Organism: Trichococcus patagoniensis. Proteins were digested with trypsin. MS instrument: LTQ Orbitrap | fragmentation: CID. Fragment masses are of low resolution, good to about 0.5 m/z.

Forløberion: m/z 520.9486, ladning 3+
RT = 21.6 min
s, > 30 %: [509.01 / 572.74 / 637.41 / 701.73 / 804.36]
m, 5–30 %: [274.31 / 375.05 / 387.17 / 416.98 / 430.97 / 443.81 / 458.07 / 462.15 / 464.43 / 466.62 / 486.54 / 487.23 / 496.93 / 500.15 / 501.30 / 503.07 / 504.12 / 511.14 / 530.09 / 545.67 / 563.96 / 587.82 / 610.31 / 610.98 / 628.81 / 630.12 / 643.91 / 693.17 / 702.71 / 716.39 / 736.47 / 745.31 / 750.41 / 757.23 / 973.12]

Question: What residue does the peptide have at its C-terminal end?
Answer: The residue is arginine (R).

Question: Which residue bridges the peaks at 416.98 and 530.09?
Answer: The residue mass of leucine or isoleucine (L/I) is 113.08, which matches the gap of 113.11.

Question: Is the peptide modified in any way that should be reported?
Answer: No, none to report.

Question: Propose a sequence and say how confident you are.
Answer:
#1 ASEELVKESSNIVR (confidence 99%)

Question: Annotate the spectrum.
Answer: 274.31 is y2, 387.17 is y3, 501.30 is y4, 804.36 is y7, 466.62 is y8++, 572.74 is y10++, 637.41 is y11++, 701.73 is y12++, 745.31 is y13++, 416.98 is b4, 530.09 is b5, 757.23 is b7, 443.81 is b8++, 487.23 is b9++, 587.82 is b11++, 563.96 is y10-H2O++, 736.47 is y13-H2O++